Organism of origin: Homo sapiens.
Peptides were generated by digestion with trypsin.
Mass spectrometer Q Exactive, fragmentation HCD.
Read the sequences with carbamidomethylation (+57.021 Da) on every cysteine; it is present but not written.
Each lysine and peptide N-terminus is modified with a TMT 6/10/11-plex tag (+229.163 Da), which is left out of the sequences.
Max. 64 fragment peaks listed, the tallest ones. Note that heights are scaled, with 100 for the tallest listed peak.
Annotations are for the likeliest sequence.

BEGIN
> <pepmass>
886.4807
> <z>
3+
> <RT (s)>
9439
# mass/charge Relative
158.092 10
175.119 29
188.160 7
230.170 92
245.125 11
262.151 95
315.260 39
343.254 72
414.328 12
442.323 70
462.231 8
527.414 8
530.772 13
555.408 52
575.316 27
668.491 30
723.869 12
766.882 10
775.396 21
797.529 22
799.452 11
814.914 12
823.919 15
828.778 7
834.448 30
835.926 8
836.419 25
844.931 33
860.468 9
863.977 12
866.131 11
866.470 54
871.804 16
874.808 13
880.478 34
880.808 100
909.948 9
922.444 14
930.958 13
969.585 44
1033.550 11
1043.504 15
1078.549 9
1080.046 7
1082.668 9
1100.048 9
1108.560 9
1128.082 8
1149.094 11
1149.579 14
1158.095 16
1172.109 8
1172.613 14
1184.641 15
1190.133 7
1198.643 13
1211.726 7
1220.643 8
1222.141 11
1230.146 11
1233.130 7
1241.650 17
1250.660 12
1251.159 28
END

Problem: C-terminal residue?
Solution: Arginine (R)

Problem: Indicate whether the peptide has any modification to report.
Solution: Modifications to report: none.

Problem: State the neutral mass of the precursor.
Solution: Mass (neutral) 2656.420 Da, computed as (m/z − 1.00728) × 3.

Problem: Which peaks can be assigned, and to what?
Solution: 175.119 [y1 +R] | 262.151 [y2 +S] | 462.231 [y4 +AE] | 575.316 [y5 +L] | 775.396 [y7 +AE] | 530.772 [y9²⁺ +ER] | 723.869 [y12²⁺ +RTE] | 844.931 [y14²⁺ +LE] | 930.958 [y16²⁺ +GD] | 1108.560 [y19²⁺ +IIE] | 1158.095 [y20²⁺ +V] | 343.254 [b1 +L] | 442.323 [b2 +V] | 555.408 [b3 +I] | 668.491 [b4 +I] | 797.529 [b5 +E] | 969.585 [b7 +GD] | 1082.668 [b8 +L] | 799.452 [b12²⁺] | 863.977 [b13²⁺ +E] | 1198.643 [b19²⁺] | 158.092 [y1-NH3] | 245.125 [y2-NH3] | 1043.504 [y9-NH3] | 835.926 [y14-H2O²⁺] | 836.419 [y14-NH3²⁺] | 922.444 [y16-NH3²⁺] | 1100.048 [y19-NH3²⁺] | 1149.094 [y20-H2O²⁺] | 1149.579 [y20-NH3²⁺] | 1033.550 [b16-NH3²⁺] | 1190.133 [b19-NH3²⁺] | 315.260 [a1] | 414.328 [a2] | 527.414 [a3] | 880.478 [p-H2O³⁺] | 880.808 [p-NH3³⁺] | 230.170 [intact tag]

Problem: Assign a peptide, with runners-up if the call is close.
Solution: LVIIEGDLERTEERAELAESR (confident)

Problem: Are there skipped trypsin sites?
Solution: 2 left uncut: after R10 and R14.

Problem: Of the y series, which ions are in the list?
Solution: y1, y2, y4, y5, y7, y9, y12, y14, y16, y19 and y20.

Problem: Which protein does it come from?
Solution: Isoform 2 of Tropomyosin alpha-3 chain (TPM3, P06753-2), residues 133 to 153 (other genes whose proteins hold it: 1).